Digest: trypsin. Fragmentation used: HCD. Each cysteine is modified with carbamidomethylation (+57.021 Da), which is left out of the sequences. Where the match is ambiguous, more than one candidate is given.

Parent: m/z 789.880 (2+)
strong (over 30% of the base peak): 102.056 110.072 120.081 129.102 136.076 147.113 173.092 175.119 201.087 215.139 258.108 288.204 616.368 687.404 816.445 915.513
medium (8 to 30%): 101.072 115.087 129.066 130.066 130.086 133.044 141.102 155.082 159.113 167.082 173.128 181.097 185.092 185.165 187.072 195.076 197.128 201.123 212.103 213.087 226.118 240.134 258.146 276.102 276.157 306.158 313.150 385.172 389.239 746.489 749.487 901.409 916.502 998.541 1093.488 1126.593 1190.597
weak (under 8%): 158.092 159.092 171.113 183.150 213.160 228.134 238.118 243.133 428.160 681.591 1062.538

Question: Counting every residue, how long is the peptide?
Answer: The peptide is 16 residues long.

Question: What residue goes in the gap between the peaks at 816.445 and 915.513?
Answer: Peak-to-peak difference 99.068; matches valine (V), residue mass 99.068.

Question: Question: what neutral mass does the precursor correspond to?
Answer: 1577.745 Da, i.e. (m/z − 1.00728) × 2.

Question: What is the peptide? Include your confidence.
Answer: AEGMGAM[Oxidation]VEAGGLLEK, 99%

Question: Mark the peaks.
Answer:
* 147.113 = y1
* 276.157 = y2
* 389.239 = y3
* 616.368 = y6
* 687.404 = y7
* 816.445 = y8
* 915.513 = y9
* 1190.597 = y12
* 201.087 = b2
* 258.108 = b3
* 129.102 = y1-18
* 130.086 = y1-17
* 258.146 = y2-18
* 428.160 = b5-18
* 173.092 = a2
* 228.134 = internal GGL
* 276.102 = internal GAM[Oxidation]
* 102.056 = Imm-E